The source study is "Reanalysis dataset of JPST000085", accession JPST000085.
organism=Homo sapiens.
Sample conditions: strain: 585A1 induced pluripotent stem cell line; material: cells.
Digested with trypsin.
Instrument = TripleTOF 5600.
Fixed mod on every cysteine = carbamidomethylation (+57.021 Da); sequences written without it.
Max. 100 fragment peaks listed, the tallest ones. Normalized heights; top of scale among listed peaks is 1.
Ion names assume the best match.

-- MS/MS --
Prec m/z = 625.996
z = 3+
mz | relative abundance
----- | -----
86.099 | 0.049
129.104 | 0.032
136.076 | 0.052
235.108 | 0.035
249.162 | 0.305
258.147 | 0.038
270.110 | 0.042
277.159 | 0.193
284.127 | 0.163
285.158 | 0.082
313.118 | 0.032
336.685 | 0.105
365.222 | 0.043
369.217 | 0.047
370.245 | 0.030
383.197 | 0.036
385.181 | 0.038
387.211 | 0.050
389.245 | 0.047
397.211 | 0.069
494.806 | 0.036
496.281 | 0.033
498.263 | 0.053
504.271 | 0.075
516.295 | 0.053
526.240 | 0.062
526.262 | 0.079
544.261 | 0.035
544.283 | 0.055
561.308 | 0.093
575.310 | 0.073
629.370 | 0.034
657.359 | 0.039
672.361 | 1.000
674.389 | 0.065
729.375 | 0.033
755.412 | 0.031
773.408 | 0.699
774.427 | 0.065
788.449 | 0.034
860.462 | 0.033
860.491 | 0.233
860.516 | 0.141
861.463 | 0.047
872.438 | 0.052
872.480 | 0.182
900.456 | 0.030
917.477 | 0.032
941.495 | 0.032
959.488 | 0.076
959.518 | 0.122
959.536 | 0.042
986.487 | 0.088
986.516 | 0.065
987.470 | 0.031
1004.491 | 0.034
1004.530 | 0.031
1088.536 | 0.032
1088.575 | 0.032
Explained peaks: 389.245 (y3 +LEK); 504.271 (y4 +D); 575.310 (y5 +A); 672.361 (y6 +P); 336.685 (y6^2+); 773.408 (y7 +T); 387.211 (y7^2+); 872.480 (y8 +V); 959.518 (y9 +S); 1088.536 (y10 +E); 277.159 (b2 +LY); 561.308 (b5 +IGN); 674.389 (b6 +L); 788.449 (b7 +N); 917.477 (b8 +E); 1004.491 (b9 +S); 129.104 (y1-H2O); 258.147 (y2-H2O); 755.412 (y7-H2O); 941.495 (y9-H2O); 544.283 (b5-NH3); 657.359 (b6-NH3); 900.456 (b8-NH3); 986.487 (b9-H2O); 987.470 (b9-NH3); 249.162 (a2); 284.127 (internal-PAD); 285.158 (internal-IGN); 369.217 (internal-VTPA); 397.211 (internal-PADL); 86.099 (immonium L/I); 136.076 (immonium Y)
Peptide: LYIGNLNESVTPADLEK
Probability correct: 0.99
PTMs: none
Molecular formula: C83H134N20O29
Monoisotopic mass: 1874.9626 Da
Share of listed intensity explained: 73%
Bonds covered: 11 of 16
Taxon: Homo sapiens
Observed mass: 1874.966 Da
Order not shown by the fragments: L1-Y2, I3-N5, L15-K17